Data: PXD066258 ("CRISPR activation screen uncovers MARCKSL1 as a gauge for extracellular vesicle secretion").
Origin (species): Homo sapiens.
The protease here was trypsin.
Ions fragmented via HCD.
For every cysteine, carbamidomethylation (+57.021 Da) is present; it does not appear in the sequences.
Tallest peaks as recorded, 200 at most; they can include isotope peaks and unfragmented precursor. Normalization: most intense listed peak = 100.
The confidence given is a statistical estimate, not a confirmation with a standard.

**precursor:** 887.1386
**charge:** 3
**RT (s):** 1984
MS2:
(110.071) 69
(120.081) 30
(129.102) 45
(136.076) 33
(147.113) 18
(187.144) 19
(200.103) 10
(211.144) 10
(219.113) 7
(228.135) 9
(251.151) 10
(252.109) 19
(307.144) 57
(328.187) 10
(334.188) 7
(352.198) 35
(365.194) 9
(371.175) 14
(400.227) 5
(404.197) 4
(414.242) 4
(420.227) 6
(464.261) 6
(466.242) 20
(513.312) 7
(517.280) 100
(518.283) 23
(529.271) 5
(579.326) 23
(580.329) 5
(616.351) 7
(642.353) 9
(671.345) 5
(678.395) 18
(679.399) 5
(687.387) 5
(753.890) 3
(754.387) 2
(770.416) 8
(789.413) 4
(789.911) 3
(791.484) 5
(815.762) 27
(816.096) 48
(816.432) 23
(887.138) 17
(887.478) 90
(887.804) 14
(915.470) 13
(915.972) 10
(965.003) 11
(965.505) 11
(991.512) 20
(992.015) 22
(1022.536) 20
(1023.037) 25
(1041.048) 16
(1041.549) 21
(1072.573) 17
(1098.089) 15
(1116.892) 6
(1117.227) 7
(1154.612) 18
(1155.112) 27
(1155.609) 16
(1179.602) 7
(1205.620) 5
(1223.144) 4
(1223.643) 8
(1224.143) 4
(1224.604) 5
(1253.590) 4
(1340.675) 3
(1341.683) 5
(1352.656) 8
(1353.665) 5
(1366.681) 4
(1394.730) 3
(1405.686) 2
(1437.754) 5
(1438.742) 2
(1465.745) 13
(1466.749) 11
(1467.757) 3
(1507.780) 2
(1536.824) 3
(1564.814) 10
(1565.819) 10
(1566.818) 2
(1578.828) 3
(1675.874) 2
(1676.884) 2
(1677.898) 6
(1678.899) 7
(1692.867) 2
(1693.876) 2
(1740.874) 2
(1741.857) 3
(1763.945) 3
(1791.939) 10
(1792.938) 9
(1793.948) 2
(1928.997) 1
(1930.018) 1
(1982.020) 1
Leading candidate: TLHNLVIQYASQGRYEVAVPLCK
Confidence: 0.99
Next best: none
Modifications: only the fixed ones
Calculated monoisotopic mass: 2658.3952 Da
Precursor error: -0.5 ppm
Explained intensity: 68%
Cleavages seen: 15 of 22
Measured neutral mass: 2658.394 Da
Assigned peaks: 110.071 = immonium H, 129.102 = y1-18, 136.076 = immonium Y, 147.113 = y1, 187.144 = a2, 211.144 = int(PL), 228.135 = int(NL), 251.151 = int(LH), 252.109 = int(HN), 307.144 = y2, 334.188 = b3-18, 352.198 = b3, 365.194 = int(LHN), 371.175 = int(PLC), 420.227 = y3, 464.261 = int(HNLV), 466.242 = b4, 517.280 = y4, 518.283 = y4 M+1, 579.326 = b5, 580.329 = b5 M+1, 616.351 = y5, 678.395 = b6, 679.399 = b6 M+1, 687.387 = y6, 753.890 = y13^2+, 754.387 = y13^2+ M+1, 789.413 = y14^2+, 789.911 = y14^2+ M+1, 791.484 = b7, 815.762 = y21^3+, 816.096 = y21^3+ M+1, 816.432 = y21^3+ M+2, 887.138 = precursor^3+, 991.512 = y17^2+, 992.015 = y17^2+ M+1, 1022.536 = b18^2+, 1023.037 = b18^2+ M+1, 1041.048 = y18^2+, 1041.549 = y18^2+ M+1, 1154.612 = y20^2+, 1155.112 = y20^2+ M+1, 1155.609 = y20^2+ M+2, 1223.144 = y21^2+, 1223.643 = b11-17, 1564.814 = b14-17, 1565.819 = b14-17 M+1, 1566.818 = b14-17 M+2, 1740.874 = y15, 1982.020 = y17